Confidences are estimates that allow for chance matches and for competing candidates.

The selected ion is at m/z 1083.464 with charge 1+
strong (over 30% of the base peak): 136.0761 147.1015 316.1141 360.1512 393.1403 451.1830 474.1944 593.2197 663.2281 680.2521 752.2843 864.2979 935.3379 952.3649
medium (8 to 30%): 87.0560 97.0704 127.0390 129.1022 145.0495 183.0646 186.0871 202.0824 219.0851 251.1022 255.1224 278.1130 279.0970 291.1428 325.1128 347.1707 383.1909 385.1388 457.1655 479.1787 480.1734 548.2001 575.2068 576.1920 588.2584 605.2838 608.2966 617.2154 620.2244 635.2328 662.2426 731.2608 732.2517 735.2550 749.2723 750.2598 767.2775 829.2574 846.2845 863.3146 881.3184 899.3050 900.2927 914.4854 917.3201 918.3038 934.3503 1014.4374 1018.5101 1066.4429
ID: AEDYNSSNAL
Certainty: 0.99
Elemental formula: C44H66N12O20
Calculated monoisotopic mass: 1082.4516 Da
Intensity explained: 59%
Bond coverage: 7 of 9
Source protein: Serine/threonine-protein kinase PAK 1 (PAK1, Q13153)
Position in protein: 150-159
Species: Homo sapiens
Observed mass: 1082.457 Da
Order not shown by the fragments: A1-D3
Peak annotations: b9+ 952.3649; b6+ 680.2521; b3+ 316.1141; b9-NH3+ 935.3379; b5+ 593.2197; int. DYN 393.1403; int. SSNA 360.1512; b8-NH3+ 864.2979; a4+ 451.1830; Y immonium 136.0761; b6-NH3+ 663.2281; b8+ 881.3184; int. NS 202.0824; b4+ 479.1787; b9-H2O+ 934.3503; b8-H2O+ 863.3146; y6+ 605.2838; b7-H2O+ 749.2723; b5-NH3+ 576.1920; int. YN 278.1130; parent-NH3+ 1066.4429; y6-NH3+ 588.2584; b6-H2O+ 662.2426; int. DY 279.0970; b7-NH3+ 750.2598; N immonium 87.0560; b7+ 767.2775; int. DY-CO 251.1022; int. DYNS 480.1734; int. NA 186.0871; b5-H2O+ 575.2068

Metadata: Species sampled: Homo sapiens. The sample: strain: HMy2.C1R transfected with HLA-B*40:02; material: B lymphoblastoid cells; extract: HLA class I-bound peptides (W6/32 immunoaffinity, acid elution). Enzyme field: none; sample not digested. Instrument: Q Exactive, HCD.